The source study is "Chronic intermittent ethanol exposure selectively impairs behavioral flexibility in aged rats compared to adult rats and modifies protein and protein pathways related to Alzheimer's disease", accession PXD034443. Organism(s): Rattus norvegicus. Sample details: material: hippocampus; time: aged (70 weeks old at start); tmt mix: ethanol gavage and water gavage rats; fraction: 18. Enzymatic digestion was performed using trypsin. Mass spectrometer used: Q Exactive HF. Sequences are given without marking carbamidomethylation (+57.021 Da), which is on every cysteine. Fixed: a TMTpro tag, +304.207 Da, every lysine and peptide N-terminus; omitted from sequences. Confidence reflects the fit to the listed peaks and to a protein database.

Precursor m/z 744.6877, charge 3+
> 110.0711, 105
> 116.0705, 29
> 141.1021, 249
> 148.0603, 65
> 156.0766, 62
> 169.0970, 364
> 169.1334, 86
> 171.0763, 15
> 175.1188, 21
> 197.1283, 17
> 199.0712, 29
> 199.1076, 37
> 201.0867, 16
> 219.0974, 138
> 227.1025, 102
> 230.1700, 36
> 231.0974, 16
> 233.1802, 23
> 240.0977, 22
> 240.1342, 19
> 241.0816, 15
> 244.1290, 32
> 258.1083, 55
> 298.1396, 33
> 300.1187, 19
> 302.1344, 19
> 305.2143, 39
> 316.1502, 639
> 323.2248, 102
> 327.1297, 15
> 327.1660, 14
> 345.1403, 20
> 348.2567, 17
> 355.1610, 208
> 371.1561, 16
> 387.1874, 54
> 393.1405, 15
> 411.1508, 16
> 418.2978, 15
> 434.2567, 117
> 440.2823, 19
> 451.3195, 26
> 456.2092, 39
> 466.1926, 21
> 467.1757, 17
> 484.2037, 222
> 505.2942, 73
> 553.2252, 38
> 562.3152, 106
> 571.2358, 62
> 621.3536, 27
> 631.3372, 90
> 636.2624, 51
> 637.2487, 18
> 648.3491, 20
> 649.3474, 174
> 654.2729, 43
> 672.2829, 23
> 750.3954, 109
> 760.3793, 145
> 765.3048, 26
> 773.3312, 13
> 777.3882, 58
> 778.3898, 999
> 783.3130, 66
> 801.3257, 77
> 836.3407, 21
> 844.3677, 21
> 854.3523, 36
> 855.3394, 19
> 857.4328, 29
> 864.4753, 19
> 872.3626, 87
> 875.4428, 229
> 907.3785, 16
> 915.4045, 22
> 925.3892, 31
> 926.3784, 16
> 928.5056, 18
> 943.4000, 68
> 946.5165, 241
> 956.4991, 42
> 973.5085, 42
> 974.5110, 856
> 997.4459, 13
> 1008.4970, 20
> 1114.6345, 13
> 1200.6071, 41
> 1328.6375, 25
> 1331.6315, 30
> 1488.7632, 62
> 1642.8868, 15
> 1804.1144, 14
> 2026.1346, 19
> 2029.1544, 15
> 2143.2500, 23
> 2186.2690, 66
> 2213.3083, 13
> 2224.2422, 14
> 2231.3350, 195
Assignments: 148.0603 [y1] | 219.0974 [y2] | 316.1502 [y3] | 387.1874 [y4] | 434.2567 [b1] | 505.2942 [b2] | 562.3152 [b3] | 649.3474 [b4] | 778.3898 [b5] | 875.4428 [b6] | 974.5110 [b7] | 1200.6071 [b9] | 201.0867 [y2-18] | 298.1396 [y3-18] | 631.3372 [b4-18] | 760.3793 [b5-18] | 857.4328 [b6-18] | 956.4991 [b7-18] | 621.3536 [a4] | 750.3954 [a5] | 946.5165 [a7] | 141.1021 [int. AP-28] | 169.0970 [int. AP] | 169.1334 [int. PV-28] | 197.1283 [int. PV] | 199.1076 [int. EP-28] | 227.1025 [int. EP] | 231.0974 [int. TE] | 240.0977 [int. EQ-18] | 240.1342 [int. AAP] | 258.1083 [int. EQ] | 302.1344 [int. TEA] | 327.1297 [int. QES-18] | 345.1403 [int. QES] | 355.1610 [int. PEQ] | 371.1561 [int. GSEP] | 484.2037 [int. PEQE] | 571.2358 [int. PEQES] | 672.2829 [int. PEQEST] | 305.2143 [intact tag]
Candidate peptides:
1. EAGSEPVPEQESTEAAPAE (99%)
Modifications: only the fixed ones
Theoretical neutral mass: 2231.0402 Da
Explained intensity: 74%
From protein: Pre-mRNA 3'-end-processing factor FIP1 (Fip1l1, Q5U317)
Neutral mass: 2231.041 Da
Order not fixed by the main ion series: P8-E9, Q10-A15